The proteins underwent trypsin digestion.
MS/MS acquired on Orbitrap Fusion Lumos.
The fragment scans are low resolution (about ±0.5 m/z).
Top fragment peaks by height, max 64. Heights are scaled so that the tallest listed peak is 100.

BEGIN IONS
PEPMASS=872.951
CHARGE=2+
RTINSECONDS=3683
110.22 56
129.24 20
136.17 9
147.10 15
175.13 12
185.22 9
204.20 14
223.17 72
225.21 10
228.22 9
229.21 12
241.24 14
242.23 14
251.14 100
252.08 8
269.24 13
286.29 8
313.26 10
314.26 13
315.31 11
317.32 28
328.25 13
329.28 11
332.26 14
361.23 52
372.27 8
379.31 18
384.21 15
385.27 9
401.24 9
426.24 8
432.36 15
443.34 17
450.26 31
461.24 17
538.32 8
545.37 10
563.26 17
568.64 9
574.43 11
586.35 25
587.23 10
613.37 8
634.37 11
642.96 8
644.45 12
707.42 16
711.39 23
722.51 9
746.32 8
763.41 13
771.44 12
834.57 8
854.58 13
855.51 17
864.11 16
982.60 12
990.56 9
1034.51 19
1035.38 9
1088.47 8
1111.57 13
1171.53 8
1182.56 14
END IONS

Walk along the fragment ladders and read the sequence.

A precursor at m/z 872.951 with charge 2+ means a neutral mass of 1743.887 Da.

From a start of water plus a proton (19.018), the y ions read from the C-terminal end:
y1 147.10: +128.08 = K/Q
y2 204.20: +57.10 = G
y3 332.26: +128.06 = K/Q
y4 461.24: +128.98 = E
y5 574.43: +113.19 = L/I
y6 711.39: +136.96 = H
y ion 982.60: +271.21 = a gap that may be D + R (this step gives no order)
y ion 1111.57: +128.97 = E
y ion 1182.56: +70.99 = A
Spacing between the final y ion and MH+: 562.33 = residues left unassigned

For the b series, read from the N-terminus and start from a proton (1.007):
b2 251.14: +250.13 = a gap that may be H + L/I, or S + Y (this step gives no order)
b3 379.31: +128.17 = K/Q
b4 450.26: +70.95 = A
b5 563.26: +113.00 = L/I
b6 634.37: +71.11 = A
b7 763.41: +129.04 = E
b8 834.57: +71.16 = A
b10 1034.51: +199.94 = a gap that may be A + E, or L/I + S, or T + V (this step gives no order)
b11 1171.53: +137.02 = H

From these steps alone: <gap 250.13>(K/Q)ALAEA<gap 199.94>HLE(K/Q)G(K/Q). I and L are not distinguished.

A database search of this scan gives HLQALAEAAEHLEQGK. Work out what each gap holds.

HL weighs 250.143, for the gap of 250.13.
AE weighs 200.080, for the gap of 199.94.
The peptide's calculated mass is 1743.890 Da.

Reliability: confident
What each peak is: 251.14 (b(2)), 223.17 (a(2)), 361.23 (b(3)-H2O), 450.26 (b(4)), 711.39 (y(6)), 1034.51 (b(10)), 379.31 (b(3)), 563.26 (b(5)), 461.24 (y(4)), 864.11 (precursor-H2O++), 147.10 (y(1)), 332.26 (y(3)), 204.20 (y(2)), 1182.56 (y(11)), 763.41 (b(7)), 1111.57 (y(10)), 314.26 (y(3)-H2O), 982.60 (y(9)), 634.37 (b(6)), 574.43 (y(5)), 545.37 (b(5)-H2O), 1035.38 (b(10) isotope), 642.96 (b(12)++), 1171.53 (b(11)), 834.57 (b(8)), 746.32 (b(7)-NH3)